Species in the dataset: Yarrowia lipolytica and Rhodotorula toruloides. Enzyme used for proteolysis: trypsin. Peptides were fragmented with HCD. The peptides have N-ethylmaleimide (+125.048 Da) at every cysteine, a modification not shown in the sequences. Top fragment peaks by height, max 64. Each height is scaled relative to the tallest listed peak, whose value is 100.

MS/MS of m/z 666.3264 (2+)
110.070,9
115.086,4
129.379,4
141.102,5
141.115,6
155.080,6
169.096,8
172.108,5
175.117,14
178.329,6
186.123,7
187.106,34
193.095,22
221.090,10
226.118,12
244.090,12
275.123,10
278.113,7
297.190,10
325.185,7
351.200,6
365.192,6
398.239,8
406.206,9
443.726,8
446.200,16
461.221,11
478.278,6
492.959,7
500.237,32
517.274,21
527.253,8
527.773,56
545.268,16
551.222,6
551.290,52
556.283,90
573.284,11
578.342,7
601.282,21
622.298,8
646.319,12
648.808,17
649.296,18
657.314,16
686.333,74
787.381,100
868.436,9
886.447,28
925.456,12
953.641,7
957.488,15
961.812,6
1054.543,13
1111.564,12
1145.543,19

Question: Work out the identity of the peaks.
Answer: Imm-H (110.070), int GP (155.080), y2-18 (169.096), y2 (187.106), a2 (193.095), b2 (221.090), int PQ (226.118), int HH (275.123), b3 (278.113), int GPAV (325.185), y8^2+ (443.726), b5 (446.200), y4 (461.221), int PQHH (500.237), a6 (517.274), b6-18 (527.253), y10^2+ (527.773), b6 (545.268), y11^2+ (556.283), b11^2+ (573.284), b7 (646.319), parent-18^2+ (657.314), y6 (686.333), y7 (787.381), y8-18 (868.436), y8 (886.447), y9 (957.488), y10 (1054.543), y11 (1111.564), b11 (1145.543)

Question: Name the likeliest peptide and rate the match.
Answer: GYGPAVTPQHHPA
Match confidence: confident, 99%